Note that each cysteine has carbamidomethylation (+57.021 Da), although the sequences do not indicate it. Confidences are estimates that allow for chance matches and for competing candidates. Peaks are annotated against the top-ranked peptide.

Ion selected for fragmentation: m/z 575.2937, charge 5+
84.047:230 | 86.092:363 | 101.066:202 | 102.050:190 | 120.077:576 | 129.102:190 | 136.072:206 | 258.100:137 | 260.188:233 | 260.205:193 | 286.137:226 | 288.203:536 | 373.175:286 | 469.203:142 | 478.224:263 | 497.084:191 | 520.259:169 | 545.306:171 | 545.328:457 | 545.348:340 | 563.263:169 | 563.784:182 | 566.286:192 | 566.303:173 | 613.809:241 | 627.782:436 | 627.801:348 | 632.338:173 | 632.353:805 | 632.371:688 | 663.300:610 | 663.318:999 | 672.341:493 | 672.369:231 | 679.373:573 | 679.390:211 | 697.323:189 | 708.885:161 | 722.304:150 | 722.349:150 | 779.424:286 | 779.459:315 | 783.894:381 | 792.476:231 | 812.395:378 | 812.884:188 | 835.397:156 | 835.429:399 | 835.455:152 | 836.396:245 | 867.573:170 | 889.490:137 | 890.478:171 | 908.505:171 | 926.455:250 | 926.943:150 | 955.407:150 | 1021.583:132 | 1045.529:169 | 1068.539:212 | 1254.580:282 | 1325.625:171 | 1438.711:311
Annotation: y5 = 545.328, y6 +S = 632.353, y7 +F = 779.424, b8^2 = 478.224, b10^2 +LG = 563.263, b11 +E = 1254.580, b11^2 = 627.782, b12 +A = 1325.625, b12^2 = 663.318, b13 +L = 1438.711, b14^2 +Q = 783.894, b15^2 +G = 812.395, b17^2 +VE = 926.455, y1-18 = 129.102, y8-18 = 890.478, y13-18^2 = 708.885, b8-18^2 = 469.203, int SGLD = 373.175
Best hit: SISHYHETLGEALQGVELEFSGLDIK [0.90]
Modified residues: none
Elemental formula: C128H198N32O43
Theoretical neutral mass: 2871.4291 Da
Explained intensity: 35%
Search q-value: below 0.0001
Protein: Transmembrane 9 superfamily member 3 (TM9SF3, Q9HD45)
Protein positions: 72-97
Protein's organism: Homo sapiens
Observed mass: 2871.432 Da

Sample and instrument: The specimen is from Homo sapiens. Shotgun proteome profiling of a human induced pluripotent stem cell line using a long monolithic silica C18 column without prefractionation. Replicate injections were measured to build a protein database; no experimental comparison is designed. The sample: material: induced pluripotent stem cells; strain: 32R1-P32. Protease for the digest: trypsin. MS used: TripleTOF 5600.